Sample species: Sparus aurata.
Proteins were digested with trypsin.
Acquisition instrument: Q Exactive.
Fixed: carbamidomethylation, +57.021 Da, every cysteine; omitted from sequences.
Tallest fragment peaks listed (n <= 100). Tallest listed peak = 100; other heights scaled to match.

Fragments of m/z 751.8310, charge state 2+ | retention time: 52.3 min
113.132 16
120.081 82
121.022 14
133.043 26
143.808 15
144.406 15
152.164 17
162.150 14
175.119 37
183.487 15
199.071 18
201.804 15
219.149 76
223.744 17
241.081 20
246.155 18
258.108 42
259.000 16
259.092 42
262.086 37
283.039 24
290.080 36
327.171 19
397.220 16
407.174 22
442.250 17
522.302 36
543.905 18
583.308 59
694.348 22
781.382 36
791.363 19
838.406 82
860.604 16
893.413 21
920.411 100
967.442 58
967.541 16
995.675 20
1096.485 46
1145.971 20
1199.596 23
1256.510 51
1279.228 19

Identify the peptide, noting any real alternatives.
FVCEEGSGDYIAR
Confidence: 99%

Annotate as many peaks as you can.
immonium F at 120.081; immonium C(cam) at 133.043; y1 at 175.119; a2 at 219.149; internal EE-H2O at 241.081; y2 at 246.155; internal EE at 259.092; internal CE-CO at 262.086; internal CE at 290.080; b3 at 407.174; y4 at 522.302; y6 at 694.348; y7 at 781.382; y8 at 838.406; y9 at 967.442; y10 at 1096.485; y11 at 1256.510

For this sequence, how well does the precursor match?
Referenced to the computed m/z of 751.8326, the error is -2.2 ppm.

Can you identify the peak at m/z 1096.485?
The peak at m/z 1096.485 is y10: the last 10 residues (EEGSGDYIAR), charge 1+.

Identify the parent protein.
Endoplasmic reticulum lectin (os9, A0A671TF49), residues 227 to 239.

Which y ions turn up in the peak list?
y1, y2, y4, y6, y7, y8, y9, y10 and y11.